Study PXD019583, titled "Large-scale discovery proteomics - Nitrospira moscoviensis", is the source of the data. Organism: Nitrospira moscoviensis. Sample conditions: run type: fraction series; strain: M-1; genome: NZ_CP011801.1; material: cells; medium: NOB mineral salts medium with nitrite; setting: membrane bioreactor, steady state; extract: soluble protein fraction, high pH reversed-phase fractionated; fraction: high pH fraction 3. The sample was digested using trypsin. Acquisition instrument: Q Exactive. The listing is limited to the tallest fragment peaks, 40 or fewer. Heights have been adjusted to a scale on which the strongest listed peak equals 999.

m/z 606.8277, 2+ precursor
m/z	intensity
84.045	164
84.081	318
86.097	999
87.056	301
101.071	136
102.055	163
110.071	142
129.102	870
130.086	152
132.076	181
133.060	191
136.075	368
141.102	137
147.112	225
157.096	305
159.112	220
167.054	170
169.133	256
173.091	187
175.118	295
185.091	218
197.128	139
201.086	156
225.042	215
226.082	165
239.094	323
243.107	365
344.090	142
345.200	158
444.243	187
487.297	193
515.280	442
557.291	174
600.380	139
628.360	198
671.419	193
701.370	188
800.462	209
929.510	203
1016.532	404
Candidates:
1) VPSEEALAQLR, 99%
Modifications: none
Monoisotopic mass: 1211.6510 Da
Precursor mass error: -8.4 ppm
Matched intensity: 36%
Bonds covered: 8 of 10
Species: Nitrospira moscoviensis
Annotation:
immonium E-H2O: 84.05
immonium L/I: 86.10
immonium Q: 101.07
immonium E: 102.06
a2: 169.13
y1: 175.12
b2: 197.13
y4: 487.30
y10(2+): 557.29
y5: 600.38
y6: 671.42
y7: 800.46
y8: 929.51
y9: 1016.53